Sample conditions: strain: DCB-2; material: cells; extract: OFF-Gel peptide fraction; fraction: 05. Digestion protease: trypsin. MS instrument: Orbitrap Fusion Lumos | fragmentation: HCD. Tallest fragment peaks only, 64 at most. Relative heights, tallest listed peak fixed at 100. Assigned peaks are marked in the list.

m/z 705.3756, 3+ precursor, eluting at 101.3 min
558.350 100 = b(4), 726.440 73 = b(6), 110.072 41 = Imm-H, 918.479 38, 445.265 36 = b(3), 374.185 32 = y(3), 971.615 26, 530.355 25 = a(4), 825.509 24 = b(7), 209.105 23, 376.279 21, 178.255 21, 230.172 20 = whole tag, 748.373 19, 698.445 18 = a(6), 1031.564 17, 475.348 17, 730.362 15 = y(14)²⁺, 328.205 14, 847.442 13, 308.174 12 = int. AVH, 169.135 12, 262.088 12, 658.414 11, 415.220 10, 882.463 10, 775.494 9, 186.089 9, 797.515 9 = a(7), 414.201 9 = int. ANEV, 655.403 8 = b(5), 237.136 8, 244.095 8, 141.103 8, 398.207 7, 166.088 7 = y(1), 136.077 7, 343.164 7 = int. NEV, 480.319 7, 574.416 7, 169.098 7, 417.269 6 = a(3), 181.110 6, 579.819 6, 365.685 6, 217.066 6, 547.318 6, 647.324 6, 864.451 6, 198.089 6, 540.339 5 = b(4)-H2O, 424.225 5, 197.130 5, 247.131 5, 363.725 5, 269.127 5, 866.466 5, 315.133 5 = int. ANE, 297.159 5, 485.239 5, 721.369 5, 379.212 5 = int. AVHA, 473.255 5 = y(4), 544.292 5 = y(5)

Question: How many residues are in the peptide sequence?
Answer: The peptide is 19 residues long.

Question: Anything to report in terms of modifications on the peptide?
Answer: Yes, the following: a TMT 6/10/11-plex tag on the N-terminus and oxidation on M8.

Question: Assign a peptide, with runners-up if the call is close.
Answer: (+229.16)-GGTLPAVM(+15.99)NAANEVAVHAF (prob. 0.99)